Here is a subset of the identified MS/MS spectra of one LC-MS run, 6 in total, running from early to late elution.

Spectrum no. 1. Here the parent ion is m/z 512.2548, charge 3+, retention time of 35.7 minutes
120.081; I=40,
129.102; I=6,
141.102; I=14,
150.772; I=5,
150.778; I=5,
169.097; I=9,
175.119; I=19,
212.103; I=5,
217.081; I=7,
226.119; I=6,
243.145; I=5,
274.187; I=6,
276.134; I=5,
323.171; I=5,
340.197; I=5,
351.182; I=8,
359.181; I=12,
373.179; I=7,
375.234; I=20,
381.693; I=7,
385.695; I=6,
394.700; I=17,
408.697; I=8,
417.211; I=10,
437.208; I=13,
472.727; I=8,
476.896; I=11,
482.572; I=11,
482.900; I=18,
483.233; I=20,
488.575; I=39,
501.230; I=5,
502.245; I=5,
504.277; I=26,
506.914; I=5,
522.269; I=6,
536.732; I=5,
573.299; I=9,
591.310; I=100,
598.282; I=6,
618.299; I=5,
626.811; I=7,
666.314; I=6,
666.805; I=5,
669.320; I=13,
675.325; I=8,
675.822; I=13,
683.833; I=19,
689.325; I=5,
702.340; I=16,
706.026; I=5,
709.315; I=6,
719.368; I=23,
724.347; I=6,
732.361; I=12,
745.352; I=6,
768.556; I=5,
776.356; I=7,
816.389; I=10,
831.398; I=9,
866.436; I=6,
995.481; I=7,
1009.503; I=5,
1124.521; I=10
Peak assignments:
y1	175.119
y2	274.187
y3	375.234
y4	504.277
y5	591.310
y6	719.368
y7	866.436
y8	995.481
y9	1124.521
y10++	626.811
y11++	683.833
y12++	732.361
y12+++	488.575
b2	169.097
b6	669.320
b7	816.389
b7++	408.697
b8++	472.727
y5-H2O	573.299
y6-NH3	702.340
y6-H2O++	351.182
y10-NH3++	618.299
y11-NH3++	675.325
b5-H2O	522.269
a2	141.102
internal-PN	212.103
internal-SE	217.081
internal-NK	243.145
internal-FQ	276.134
internal-PNK	340.197
internal-NKEE	501.230
internal-PNKEE	598.282
internal-PNKEEF	745.352
imm F	120.081
y11-NH3++ 13C	675.822
Possible peptides:
1) APNKEEFQSETVR [99%]
Source protein: Asparagine synthetase [glutamine-hydrolyzing] (CHLRE_01g004300v5, A8JG07) | Stretches of unproven order: none

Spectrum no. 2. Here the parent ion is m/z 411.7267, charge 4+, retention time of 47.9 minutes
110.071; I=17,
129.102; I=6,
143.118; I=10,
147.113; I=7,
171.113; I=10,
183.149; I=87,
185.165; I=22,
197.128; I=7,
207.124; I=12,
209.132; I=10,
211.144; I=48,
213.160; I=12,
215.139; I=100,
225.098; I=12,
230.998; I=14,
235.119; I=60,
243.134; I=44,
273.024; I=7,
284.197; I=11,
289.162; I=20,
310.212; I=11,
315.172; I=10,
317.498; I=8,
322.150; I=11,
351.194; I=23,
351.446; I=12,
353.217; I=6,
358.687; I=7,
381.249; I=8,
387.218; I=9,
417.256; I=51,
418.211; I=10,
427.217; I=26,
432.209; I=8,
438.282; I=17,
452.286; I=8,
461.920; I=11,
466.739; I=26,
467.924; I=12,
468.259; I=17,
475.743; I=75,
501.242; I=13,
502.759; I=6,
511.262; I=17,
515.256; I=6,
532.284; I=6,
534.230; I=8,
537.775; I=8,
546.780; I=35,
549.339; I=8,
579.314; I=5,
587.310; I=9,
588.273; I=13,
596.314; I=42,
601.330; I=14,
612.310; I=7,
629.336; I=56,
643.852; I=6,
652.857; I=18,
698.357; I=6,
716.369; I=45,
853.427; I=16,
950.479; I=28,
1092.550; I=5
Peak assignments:
y1	147.113
y3	417.256
y3++	209.132
y4	532.284
y5	629.336
y5++	315.172
y6	716.369
y6++	358.687
y7	853.427
y7++	427.217
y8	950.479
y8++	475.743
y8+++	317.498
y9++	511.262
y10	1092.550
y10++	546.780
y11++	596.314
y12++	652.857
y13+++	467.924
y13++++	351.194
b2	243.134
y1-H2O	129.102
y4-NH3	515.256
y5-NH3	612.310
y6-H2O	698.357
y7-H2O++	418.211
y8-H2O++	466.739
y10-H2O++	537.775
y11-H2O++	587.310
y12-H2O++	643.852
a2	215.139
internal-VA-CO	143.118
internal-VA	171.113
internal-PL-CO	183.149
internal-LV-CO	185.165
internal-PH-CO	207.124
internal-PL	211.144
internal-LV	213.160
internal-HS	225.098
internal-PH	235.119
internal-LVA	284.197
internal-PLV	310.212
internal-PHS	322.150
internal-PLVA	381.249
internal-PLVAA	452.286
internal-PHSPD	534.230
internal-PLVAAP	549.339
imm H	110.071
y13++++ 13C	351.446
y13+++ 13C	468.259
Possible peptides:
1) LEPLVAAPHSPDNRK [99%]
Source protein: Aconitase/3-isopropylmalate dehydratase large subunit alpha/beta/alpha domain-containing protein (CHLRE_01g004500v5, A8JG03) | Stretches of unproven order: L1-E2, N13-R14

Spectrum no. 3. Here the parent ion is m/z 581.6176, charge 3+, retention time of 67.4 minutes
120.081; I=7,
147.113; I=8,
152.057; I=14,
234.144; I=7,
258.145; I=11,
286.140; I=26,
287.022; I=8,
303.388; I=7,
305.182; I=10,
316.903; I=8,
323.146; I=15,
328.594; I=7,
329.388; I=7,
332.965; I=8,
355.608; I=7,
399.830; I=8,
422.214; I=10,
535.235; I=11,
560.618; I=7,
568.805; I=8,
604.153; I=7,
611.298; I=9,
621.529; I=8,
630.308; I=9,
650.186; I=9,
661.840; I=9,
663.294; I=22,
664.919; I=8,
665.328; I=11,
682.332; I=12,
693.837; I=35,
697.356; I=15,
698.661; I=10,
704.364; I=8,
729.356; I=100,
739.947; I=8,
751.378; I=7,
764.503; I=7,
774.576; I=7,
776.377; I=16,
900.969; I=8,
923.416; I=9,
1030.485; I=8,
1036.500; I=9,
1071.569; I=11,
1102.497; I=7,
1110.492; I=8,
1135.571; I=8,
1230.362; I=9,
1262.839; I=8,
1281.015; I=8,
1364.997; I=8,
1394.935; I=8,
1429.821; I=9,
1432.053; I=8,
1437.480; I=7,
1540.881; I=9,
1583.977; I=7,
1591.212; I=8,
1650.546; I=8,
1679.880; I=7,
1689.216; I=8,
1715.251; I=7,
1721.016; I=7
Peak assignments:
y1	147.113
y2	234.144
y3	305.182
y5	535.235
y7	663.294
y8	776.377
y9	923.416
y10	1036.500
y11	1135.571
y13++	665.328
y14++	693.837
y15++	729.356
b3	286.140
y7-H2O++	323.146
y11-CH4SO	1071.569
y14-CH4SO++	661.840
y15-CH4SO++	697.356
a3	258.145
Possible peptides:
1) DGLAGGHVIM(ox)LGADDASK [99%]
Source protein: 1-(5-phosphoribosyl)-5-[(5-phosphoribosylamino)methylideneamino] imidazole-4-carboxamide isomerase HISN3, chloroplastic (CHLRE_12g495300v5, A8JDM6) | Stretches of unproven order: D1-L3, G6-H7, G12-A13

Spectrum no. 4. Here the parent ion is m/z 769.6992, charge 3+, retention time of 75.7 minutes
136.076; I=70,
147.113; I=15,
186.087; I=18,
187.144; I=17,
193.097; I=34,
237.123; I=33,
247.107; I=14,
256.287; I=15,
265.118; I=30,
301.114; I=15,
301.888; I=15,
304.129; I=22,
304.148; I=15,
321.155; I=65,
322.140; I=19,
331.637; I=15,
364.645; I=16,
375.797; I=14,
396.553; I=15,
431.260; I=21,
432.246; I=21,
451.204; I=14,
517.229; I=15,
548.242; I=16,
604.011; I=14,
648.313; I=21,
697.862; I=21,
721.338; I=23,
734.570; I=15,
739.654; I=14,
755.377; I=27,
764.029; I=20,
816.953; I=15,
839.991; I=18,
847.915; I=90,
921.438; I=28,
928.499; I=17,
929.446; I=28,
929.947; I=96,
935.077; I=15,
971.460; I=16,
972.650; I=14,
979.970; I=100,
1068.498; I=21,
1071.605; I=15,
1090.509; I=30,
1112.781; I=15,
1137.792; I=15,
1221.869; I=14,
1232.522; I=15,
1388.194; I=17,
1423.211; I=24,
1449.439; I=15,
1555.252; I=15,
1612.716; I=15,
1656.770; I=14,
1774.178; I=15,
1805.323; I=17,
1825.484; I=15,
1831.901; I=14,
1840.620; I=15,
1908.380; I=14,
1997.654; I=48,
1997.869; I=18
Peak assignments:
y1	147.113
y4	431.260
y8	928.499
y12++	697.862
y13++	755.377
y15++	847.915
y16++	929.446
y17++	979.970
b3	186.087
y17-NH3++	971.460
precursor-NH3+++	764.029
internal-GQD	301.114
internal-GYT-H2O	304.129
internal-GYT	322.140
imm Y	136.076
Possible peptides:
1) GAGYTYGQDISEHFNHVNGLK [90%]
Source protein: Serine/threonine-protein phosphatase (CHLRE_09g391023v5, A0A2K3DE67) | Stretches of unproven order: G1-G3, G7-Q8, I10-H13, F14-V17, N18-L20

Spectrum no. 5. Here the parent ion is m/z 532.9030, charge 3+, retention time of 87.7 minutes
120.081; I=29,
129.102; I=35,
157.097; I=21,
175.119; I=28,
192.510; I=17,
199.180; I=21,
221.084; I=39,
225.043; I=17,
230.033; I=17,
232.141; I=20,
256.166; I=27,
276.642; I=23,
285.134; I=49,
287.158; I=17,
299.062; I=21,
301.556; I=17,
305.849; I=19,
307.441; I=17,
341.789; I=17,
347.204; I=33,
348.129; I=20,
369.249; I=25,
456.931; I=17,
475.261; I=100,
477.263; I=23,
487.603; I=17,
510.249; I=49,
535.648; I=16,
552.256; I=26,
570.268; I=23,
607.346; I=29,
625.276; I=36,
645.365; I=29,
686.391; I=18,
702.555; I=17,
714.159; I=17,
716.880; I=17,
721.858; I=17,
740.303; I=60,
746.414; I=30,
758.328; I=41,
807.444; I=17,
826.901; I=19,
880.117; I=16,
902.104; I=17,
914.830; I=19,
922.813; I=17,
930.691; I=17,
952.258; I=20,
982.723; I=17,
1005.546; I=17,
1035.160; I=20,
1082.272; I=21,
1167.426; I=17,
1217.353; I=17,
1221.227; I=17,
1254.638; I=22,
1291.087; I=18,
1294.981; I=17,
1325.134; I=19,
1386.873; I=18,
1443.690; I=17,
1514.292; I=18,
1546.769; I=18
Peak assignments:
y1	175.119
y2	232.141
y4	510.249
y5	625.276
y6	740.303
b2	285.134
b5	570.268
b7	758.328
b5-H2O	552.256
imm F	120.081
Possible peptides:
1) HFPSTMGVDDFMGR [99%]
Stretches of unproven order: H1-F2, P3-T5, M6-G7, F11-M12

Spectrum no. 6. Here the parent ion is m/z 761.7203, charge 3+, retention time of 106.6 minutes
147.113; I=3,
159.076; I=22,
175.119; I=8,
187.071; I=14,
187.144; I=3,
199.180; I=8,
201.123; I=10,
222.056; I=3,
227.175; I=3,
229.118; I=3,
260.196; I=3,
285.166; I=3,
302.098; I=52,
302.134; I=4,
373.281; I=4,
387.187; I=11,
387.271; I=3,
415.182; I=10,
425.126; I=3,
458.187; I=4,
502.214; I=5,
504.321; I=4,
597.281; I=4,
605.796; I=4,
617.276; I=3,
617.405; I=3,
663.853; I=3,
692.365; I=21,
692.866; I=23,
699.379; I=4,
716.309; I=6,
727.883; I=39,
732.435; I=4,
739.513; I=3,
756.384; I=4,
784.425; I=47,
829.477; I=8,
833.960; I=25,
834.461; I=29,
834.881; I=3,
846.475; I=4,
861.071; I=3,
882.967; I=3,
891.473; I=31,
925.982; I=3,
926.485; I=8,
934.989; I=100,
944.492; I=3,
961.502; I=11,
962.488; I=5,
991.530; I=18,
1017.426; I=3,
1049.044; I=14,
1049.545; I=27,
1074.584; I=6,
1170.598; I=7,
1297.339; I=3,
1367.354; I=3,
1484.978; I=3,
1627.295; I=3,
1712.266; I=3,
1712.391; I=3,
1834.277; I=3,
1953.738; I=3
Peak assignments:
y1	175.119
y3	387.271
y7	829.477
y10	1170.598
y11++	663.853
y12++	692.365
y13++	727.883
y14++	784.425
y15++	833.960
y16++	891.473
y17++	934.989
y18++	991.530
y19++	1049.044
b2	187.071
b3	302.098
b4	415.182
b5	502.214
b7	716.309
y8-H2O	926.485
y16-NH3++	882.967
y17-H2O++	925.982
a2	159.076
a4	387.187
internal-IS	201.123
internal-DI	229.118
internal-AGR	285.166
internal-SDV	302.134
y12++ 13C	692.866
y15++ 13C	834.461
y19++ 13C	1049.545
Possible peptides:
1) DADISDVIAGRPEDEALEVLR [99%]
Source protein: Uncharacterized protein (CHLRE_11g479250v5, A0A2K3D8J9) | Stretches of unproven order: D1-A2, P12-D14, E15-E18, V19-L20

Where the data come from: Organism(s): Chlamydomonas reinhardtii. Experimental condition: material: soluble secretome of mating gametes; extract: SDS-PAGE gel slice, tryptic digest. The proteins had been digested by trypsin. Instrument of acquisition: Orbitrap Fusion.